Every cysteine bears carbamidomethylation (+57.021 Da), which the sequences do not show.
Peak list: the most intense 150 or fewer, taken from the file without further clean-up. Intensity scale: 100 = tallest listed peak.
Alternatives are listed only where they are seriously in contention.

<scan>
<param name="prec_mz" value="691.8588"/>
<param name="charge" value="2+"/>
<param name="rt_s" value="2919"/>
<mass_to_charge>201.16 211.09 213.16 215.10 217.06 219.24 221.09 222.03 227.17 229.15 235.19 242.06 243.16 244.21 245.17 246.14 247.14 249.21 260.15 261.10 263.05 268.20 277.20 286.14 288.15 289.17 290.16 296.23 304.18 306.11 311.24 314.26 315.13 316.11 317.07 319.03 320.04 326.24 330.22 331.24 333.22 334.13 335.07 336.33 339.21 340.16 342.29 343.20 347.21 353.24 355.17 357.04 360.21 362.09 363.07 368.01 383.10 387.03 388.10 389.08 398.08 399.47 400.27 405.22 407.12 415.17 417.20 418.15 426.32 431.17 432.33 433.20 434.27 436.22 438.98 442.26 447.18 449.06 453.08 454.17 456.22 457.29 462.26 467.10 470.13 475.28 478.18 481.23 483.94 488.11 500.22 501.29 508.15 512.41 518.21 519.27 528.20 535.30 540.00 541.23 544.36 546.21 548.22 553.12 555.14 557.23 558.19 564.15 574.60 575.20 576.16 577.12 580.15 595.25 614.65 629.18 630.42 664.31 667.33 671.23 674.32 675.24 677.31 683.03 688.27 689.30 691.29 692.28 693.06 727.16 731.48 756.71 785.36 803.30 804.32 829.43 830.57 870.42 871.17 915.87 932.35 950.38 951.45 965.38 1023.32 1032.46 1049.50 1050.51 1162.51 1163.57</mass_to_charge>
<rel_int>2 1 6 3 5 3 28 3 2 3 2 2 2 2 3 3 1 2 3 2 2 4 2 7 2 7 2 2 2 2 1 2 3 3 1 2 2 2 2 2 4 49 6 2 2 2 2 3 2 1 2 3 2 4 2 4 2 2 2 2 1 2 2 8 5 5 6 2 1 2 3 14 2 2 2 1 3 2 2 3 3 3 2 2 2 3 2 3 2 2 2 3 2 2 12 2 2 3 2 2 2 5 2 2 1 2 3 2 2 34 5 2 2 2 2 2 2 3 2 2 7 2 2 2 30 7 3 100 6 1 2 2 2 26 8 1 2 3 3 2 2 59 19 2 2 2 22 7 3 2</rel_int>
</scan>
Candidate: GYLVFDIGTGNAR
Assignment confidence: confident, 99%
Modified residues: none
Theoretical neutral mass: 1381.6990 Da
Error: +2.9 ppm
Intensity explained: 48%
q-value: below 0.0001
Protein match: Putative sugar kinase YoaC (yoaC, O34861)
Precursor neutral mass: 1381.703 Da
Explained peaks: y9 at 950.38, b3 at 334.13, y6 at 575.20, y7 at 688.27, b2 at 221.09, y8 at 803.30, y10 at 1049.50, y9 isotope at 951.45, b4 at 433.20, y5 at 518.21, y8 isotope at 804.32, a4 at 405.22, y7 isotope at 689.30, y10 isotope at 1050.51, y4 at 417.20, b4-18 at 415.17, y6 isotope at 576.16, y2 at 246.14, y5 isotope at 519.27, y6-18 at 557.23, y3 at 360.21, a3 at 306.11, b4 isotope at 434.27, y5-18 at 500.22, y4 isotope at 418.15, b6-18 at 677.31, y8-18 at 785.36

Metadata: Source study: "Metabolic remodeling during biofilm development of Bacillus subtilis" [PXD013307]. Species: Bacillus subtilis subsp. subtilis NCIB 3610 = ATCC 6051 = DSM 10. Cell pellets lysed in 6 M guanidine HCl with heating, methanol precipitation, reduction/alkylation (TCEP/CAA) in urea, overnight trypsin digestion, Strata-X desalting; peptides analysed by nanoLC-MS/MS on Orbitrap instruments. Experimental condition: strain: NCIB 3610; material: pellicle biofilm cells; time: 32 h. The digest was prepared with trypsin. How were the ions fragmented? By HCD. Fragment m/z values are accurate only to about 0.5.